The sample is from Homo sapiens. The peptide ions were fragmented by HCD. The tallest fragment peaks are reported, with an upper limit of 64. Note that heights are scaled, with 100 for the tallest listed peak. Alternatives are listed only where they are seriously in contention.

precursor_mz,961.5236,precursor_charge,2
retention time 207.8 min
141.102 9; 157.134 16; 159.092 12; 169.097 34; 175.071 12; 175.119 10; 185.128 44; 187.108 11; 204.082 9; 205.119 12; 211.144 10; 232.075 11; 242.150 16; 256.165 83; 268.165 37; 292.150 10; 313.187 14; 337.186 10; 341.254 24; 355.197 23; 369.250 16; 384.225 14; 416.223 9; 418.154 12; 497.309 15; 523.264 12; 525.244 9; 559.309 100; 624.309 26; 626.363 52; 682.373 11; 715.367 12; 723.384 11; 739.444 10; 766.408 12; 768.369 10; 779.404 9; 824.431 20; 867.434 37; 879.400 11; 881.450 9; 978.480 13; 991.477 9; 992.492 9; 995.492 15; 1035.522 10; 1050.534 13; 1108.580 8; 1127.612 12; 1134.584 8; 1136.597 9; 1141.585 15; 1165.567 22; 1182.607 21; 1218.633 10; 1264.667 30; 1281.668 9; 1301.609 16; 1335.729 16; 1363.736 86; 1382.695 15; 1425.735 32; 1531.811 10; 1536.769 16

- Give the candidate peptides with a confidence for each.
  LAALQGSVTSAHQVPAVSSV
How sure: almost certain, 99%

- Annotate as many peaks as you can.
  141.10 is internal PA-CO, 157.13 is a2, 169.10 is internal PA, 175.07 is internal SS, 185.13 is b2, 187.11 is y2-H2O, 205.12 is y2, 242.15 is internal LQ, 256.17 is b3, 268.17 is internal VPA, 292.15 is y3, 313.19 is internal ALQ, 341.25 is a4, 355.20 is internal PAVS, 369.25 is b4, 384.23 is internal AALQ, 497.31 is b5, 559.31 is y6, 682.37 is b14++, 766.41 is b16++, 1136.60 is b12, 1182.61 is y12, 1264.67 is b13, 1281.67 is y13, 1335.73 is a14, 1363.74 is b14, 1425.74 is y15, 1531.81 is b16, 1536.77 is y16-NH3

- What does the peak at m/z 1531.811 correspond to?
  The signal at m/z 1531.811 is annotated b16: the first 16 residues (LAALQGSVTSAHQVPA), charge 1+.